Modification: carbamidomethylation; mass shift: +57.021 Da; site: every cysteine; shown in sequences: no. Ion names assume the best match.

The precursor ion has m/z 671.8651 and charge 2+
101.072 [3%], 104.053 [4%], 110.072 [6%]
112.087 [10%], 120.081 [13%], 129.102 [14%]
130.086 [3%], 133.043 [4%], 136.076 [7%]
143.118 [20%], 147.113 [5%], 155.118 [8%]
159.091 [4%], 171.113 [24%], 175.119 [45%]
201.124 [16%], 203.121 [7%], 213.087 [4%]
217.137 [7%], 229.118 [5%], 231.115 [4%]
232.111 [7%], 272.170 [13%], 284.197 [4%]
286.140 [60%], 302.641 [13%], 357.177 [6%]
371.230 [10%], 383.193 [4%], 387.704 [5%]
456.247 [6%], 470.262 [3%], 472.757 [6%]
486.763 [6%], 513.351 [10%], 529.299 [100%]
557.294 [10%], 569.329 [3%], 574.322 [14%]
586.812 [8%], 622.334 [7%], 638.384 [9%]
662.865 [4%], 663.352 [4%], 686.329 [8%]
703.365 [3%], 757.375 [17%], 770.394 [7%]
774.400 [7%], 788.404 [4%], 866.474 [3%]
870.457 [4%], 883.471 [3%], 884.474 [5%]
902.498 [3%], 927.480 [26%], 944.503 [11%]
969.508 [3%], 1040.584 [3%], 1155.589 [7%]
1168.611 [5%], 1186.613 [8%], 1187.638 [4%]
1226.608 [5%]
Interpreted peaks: 175.119 = y1, 574.322 = y4, 703.365 = y5, 774.400 = y6, 387.704 = y6^2, 944.503 = y8, 472.757 = y8^2, 529.299 = y9^2, 586.812 = y10^2, 622.334 = y11^2, 171.113 = b2, 286.140 = b3, 456.247 = b5, 569.329 = b6, 1168.611 = b11, 557.294 = y4-NH3, 757.375 = y6-NH3, 870.457 = y7-NH3, 927.480 = y8-NH3, 1155.589 = y10-NH3, 143.118 = a2, 662.865 = p-H2O^2, 663.352 = p-NH3^2, 201.124 = DI-CO internal, 229.118 = DI internal, 284.197 = IGL internal, 357.177 = ADIG internal, 112.087 = imm R-NH3, 159.091 = imm W
Candidates:
1. VADIGLAEWGRR (99%)
Mods: none
Precursor error: +0.2 ppm
Intensity explained: 66%
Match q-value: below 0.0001
Species: Echinococcus multilocularis

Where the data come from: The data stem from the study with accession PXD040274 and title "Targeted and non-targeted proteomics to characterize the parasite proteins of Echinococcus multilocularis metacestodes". This one is from Echinococcus multilocularis. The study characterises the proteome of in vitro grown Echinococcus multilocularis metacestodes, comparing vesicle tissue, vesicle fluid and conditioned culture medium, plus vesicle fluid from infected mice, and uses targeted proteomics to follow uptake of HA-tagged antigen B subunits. Sample conditions: material: metacestode vesicle tissue; method: nanoLC C18, Q Exactive, data-dependent label-free. Proteins were proteolysed with trypsin. MS/MS fragmentation: HCD.